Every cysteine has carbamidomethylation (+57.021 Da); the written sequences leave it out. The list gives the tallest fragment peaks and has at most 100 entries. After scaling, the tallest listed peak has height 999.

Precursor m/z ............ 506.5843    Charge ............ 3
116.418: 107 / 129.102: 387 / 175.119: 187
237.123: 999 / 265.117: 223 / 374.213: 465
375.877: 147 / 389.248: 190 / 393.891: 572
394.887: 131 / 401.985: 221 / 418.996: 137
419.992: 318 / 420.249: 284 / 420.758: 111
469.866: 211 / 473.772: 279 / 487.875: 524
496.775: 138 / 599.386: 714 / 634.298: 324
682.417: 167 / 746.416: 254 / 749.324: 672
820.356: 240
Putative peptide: KKTPNEADEMAQR
Certainty: secure, 99%
Modified residues: none
Formula: C61H104N20O23S
Calculated mass: 1516.7304 Da
Precursor mass error: +0.4 ppm
Share of listed intensity explained: 28%
Backbone bonds with an ion: 6 of 12
From protein: DEAD-box ATP-dependent RNA helicase CshB (cshB, A0ABN3ZFP7)
Protein's organism: Bacillus atrophaeus
Peak labels: 175.119 -> y_1, 374.213 -> y_3, 634.298 -> y_5, 749.324 -> y_6, 820.356 -> y_7, 129.102 -> b_2^2

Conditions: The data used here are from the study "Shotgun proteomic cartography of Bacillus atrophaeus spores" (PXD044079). The biological material was derived from Bacillus atrophaeus ATCC 9372. Conditions of this sample: strain: ATCC 9372; material: spores; extract: SDS-PAGE single band, trypsin digest. Digestion enzyme: trypsin. The mass spectrometer was Q Exactive HF.